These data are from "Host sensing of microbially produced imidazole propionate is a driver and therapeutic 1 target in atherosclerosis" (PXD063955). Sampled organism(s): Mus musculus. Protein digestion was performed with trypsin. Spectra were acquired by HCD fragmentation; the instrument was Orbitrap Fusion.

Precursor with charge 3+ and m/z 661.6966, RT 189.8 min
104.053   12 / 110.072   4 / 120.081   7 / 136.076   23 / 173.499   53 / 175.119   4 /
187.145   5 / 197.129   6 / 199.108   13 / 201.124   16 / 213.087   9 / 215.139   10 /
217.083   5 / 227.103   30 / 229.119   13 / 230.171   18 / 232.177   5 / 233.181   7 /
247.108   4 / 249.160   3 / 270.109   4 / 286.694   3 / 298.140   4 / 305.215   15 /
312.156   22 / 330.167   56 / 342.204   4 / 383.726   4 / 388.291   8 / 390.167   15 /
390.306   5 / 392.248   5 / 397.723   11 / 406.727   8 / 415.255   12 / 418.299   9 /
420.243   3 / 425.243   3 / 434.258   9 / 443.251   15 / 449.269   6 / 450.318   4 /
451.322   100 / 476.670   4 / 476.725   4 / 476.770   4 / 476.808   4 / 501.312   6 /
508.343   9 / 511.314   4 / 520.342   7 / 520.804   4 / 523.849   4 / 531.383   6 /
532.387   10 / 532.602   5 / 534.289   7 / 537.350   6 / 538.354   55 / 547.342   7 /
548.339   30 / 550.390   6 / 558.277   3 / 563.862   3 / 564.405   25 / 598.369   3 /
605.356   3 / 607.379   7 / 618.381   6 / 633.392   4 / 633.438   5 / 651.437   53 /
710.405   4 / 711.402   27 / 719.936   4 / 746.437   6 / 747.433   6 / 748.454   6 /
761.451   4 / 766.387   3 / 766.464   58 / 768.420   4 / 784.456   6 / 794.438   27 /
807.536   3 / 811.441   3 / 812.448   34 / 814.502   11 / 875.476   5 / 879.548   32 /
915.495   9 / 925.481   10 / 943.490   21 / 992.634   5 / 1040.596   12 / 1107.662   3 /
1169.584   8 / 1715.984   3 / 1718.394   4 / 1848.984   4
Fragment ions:
- y1 +K(tmtpro), 451.322
- y2 +S, 538.354
- y3 +L, 651.437
- y4 +Y, 814.502
- y6 +PE, 1040.596
- y6(2+), 520.804
- b1 +(tmtpro)-S, 392.248
- b2 +G, 449.269
- b3 +V, 548.339
- b4 +Y, 711.402
- b5 +T, 812.448
- b6 +M, 943.490
- b8 +PE, 1169.584
- b5-18, 794.438
- b6-18, 925.481
- a3, 520.342
- a5, 784.456
- a6, 915.495
- int(PEY), 390.167
- imm. M, 104.053
- imm. Y, 136.076
- tag ion, 305.215
Peptide matches:
- (tmtpro)-SGVYTMPEYLSK(tmtpro): 99%
Modifications: a TMTpro tag on the N-terminus and a TMTpro tag on K12
Precursor mass error: -0.0 ppm
Intensity explained: 41%
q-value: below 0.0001
Protein match: Sodium/myo-inositol cotransporter (Slc5a3, Q9JKZ2)
Organism: Mus musculus
Stretches of unproven order: P7-E8